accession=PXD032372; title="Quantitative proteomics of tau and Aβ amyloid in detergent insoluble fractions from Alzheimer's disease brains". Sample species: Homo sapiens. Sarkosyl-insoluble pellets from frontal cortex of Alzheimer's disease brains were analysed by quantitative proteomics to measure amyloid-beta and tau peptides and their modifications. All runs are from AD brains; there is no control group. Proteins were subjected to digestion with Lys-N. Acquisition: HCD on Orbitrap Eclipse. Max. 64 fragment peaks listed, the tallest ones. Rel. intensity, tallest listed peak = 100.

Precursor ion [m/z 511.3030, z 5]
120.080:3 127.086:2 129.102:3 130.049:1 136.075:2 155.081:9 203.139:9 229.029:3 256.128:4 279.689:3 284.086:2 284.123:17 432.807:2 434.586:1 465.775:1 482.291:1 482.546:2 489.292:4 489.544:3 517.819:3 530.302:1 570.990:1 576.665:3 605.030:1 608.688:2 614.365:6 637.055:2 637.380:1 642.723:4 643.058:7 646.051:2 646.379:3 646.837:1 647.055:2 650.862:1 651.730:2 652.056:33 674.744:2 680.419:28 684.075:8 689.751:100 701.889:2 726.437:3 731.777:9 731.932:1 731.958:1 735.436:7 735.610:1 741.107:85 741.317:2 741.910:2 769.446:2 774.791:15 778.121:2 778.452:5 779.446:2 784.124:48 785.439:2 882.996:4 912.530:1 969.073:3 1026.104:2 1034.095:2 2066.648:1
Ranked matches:
* KRSTITSREIQTAVRLLLPGELA [probable, 90%]
Mass error: -0.9 ppm | Residues the ladder does not order: K1-R8, I10-Q11, T12-R15, P19-G20, L22-A23
Peak labels: 689.75 b18+++, 741.11 b20+++, 784.12 b21+++, 652.06 b17+++, 284.12 int PGE, 155.08 int PG, 203.14 y2, 614.37 b16+++, 969.07 b17-NH3++, 576.67 b15+++, 127.09 int PG-CO, 650.86 b11++, 912.53 b8-H2O, 465.78 b8++, 530.30 b9++